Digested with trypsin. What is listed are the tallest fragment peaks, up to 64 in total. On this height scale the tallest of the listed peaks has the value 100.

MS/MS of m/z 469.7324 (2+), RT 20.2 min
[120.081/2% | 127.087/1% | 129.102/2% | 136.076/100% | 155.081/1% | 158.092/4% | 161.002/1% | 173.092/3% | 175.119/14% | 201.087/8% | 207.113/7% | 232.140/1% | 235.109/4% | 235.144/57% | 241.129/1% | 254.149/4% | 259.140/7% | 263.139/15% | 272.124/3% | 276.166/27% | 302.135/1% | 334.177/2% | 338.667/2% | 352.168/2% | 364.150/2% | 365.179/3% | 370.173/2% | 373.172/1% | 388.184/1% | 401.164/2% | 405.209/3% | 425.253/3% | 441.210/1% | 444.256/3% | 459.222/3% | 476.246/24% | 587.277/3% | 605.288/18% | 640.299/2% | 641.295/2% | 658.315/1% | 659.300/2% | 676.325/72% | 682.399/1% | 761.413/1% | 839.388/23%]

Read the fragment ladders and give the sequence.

The precursor ion (m/z 469.7324, charge 2+) has a neutral mass of 937.450 Da.

y ions, from the C-terminus, starting at water plus a proton (19.018):
y1 175.119: +156.101 = R
y2 276.166: +101.047 = T
y3 405.209: +129.043 = E
y4 476.246: +71.037 = A
y5 605.288: +129.042 = E
y6 676.325: +71.037 = A
y7 839.388: +163.063 = Y
How far from the last y ion to MH+? 99.07 = V

b ladder (N-terminus first), start = proton (1.007):
b2 263.139: +262.132 = possibly V + Y
b3 334.177: +71.038 = A

So the match is VYAEAETR, and its mass works out to 937.451 Da.

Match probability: 99%
Annotation:
175.119: y1
276.166: y2
405.209: y3
476.246: y4
605.288: y5
676.325: y6
338.667: y6^2
839.388: y7
263.139: b2
334.177: b3
158.092: y1-NH3
259.140: y2-NH3
388.184: y3-NH3
459.222: y4-NH3
587.277: y5-H2O
658.315: y6-H2O
659.300: y6-NH3
235.144: a2
173.092: int. AE-CO
201.087: int. AE
207.113: int. YA-CO
235.109: int. YA
272.124: int. AEA
302.135: int. AET
364.150: int. YAE
401.164: int. AEAE
136.076: Imm-Y